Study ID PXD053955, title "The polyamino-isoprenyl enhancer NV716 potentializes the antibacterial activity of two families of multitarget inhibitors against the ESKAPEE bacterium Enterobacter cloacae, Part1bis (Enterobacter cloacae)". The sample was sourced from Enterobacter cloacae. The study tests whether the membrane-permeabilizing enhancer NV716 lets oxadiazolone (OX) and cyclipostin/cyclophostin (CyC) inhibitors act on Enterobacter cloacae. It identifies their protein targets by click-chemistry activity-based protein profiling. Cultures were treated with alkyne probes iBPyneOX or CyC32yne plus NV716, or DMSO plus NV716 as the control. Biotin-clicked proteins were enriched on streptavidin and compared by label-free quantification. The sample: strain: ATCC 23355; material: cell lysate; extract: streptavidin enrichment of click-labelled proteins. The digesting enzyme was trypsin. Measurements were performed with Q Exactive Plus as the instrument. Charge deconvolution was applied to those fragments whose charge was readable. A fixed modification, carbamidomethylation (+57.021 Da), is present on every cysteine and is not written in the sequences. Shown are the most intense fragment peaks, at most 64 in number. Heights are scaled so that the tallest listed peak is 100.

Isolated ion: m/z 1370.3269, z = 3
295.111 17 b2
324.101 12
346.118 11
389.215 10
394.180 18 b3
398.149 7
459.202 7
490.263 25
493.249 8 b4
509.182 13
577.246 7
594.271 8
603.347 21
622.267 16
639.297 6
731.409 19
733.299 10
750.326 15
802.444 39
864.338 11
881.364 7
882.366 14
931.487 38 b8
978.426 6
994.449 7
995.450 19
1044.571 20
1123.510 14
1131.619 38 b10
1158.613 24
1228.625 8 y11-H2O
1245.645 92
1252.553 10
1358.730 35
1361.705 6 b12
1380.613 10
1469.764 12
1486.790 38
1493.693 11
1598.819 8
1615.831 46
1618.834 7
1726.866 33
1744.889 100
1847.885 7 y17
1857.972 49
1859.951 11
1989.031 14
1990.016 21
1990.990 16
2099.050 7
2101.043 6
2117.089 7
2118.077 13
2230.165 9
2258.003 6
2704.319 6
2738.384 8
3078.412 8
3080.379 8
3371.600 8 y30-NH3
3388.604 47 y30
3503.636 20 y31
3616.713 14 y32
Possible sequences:
- YMVVIDPLVTETSTFWQNHGESNDVDPAAIQTEVFR | good
PTMs: none
Elemental formula: C183H274N46O60S
Calculated mass: 4107.9524 Da
Cleavages seen: 9 of 35
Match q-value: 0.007
Observed mass: 4107.959 Da
Order not fixed by the main ion series: Y1-M2, P7-L8, V9-T10, E11-T12, S13-H19, G20-R36